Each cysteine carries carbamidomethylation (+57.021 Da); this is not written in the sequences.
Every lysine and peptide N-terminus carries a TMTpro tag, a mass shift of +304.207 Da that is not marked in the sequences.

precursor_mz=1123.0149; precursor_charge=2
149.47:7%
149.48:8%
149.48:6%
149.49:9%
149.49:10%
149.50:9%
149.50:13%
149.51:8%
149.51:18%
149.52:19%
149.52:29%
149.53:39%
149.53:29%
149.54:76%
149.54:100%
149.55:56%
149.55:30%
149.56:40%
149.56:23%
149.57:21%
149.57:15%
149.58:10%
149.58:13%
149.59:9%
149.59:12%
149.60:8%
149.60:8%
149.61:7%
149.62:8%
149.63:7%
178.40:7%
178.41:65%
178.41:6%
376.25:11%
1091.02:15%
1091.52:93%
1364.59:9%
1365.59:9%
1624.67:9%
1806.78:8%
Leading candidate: AM[Oxidation]VGSDVELSCACPEGSR
Reliability: possible
Alternative assignments: none
Labelled peaks:
- 376.25: b1+
- 1091.02: precursor-CH4SO++
- 1091.52: b8-H2O+
- 1364.59: y12+
- 1365.59: y12+ iso1

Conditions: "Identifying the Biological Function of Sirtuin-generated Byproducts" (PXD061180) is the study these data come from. Source organism: Homo sapiens. Sample conditions: strain: HCT116; material: cell lysate; extract: soluble fraction after 48-58 °C heat gradient; multiplexed treatments: water control, O-acetyl-ADP-ribose, ADP-ribose, nicotinamide, NAD, AMP (1 mM each). For digestion, trypsin was used. Setup: Orbitrap Fusion Lumos, HCD.